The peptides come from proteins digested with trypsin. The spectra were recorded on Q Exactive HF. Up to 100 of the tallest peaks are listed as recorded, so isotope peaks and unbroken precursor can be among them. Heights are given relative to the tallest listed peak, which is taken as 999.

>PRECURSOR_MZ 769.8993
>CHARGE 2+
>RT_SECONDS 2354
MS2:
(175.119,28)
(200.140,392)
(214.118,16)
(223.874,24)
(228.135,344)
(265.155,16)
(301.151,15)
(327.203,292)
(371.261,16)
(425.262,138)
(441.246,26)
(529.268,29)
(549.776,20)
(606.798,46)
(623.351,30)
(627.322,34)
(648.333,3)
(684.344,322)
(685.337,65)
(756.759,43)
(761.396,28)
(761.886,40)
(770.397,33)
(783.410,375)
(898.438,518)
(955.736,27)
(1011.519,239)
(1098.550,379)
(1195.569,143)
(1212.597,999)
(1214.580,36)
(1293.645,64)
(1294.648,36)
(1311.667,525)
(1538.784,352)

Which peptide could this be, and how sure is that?
1) NLVNSLDVGSDHIR [confident, 99%]

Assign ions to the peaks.
175.119 (y1), 425.262 (y3), 627.322 (y5), 684.344 (y6), 783.410 (y7), 898.438 (y8), 1011.519 (y9), 1098.550 (y10), 549.776 (y10²⁺), 1212.597 (y11), 606.798 (y11²⁺), 1311.667 (y12), 228.135 (b2), 327.203 (b3), 441.246 (b4), 1195.569 (y11-NH3), 1293.645 (y12-H2O), 623.351 (b6-H2O), 200.140 (a2), 1538.784 (parent), 214.118 (int VN), 301.151 (int VNS), 1294.648 (y12-H2O 13C)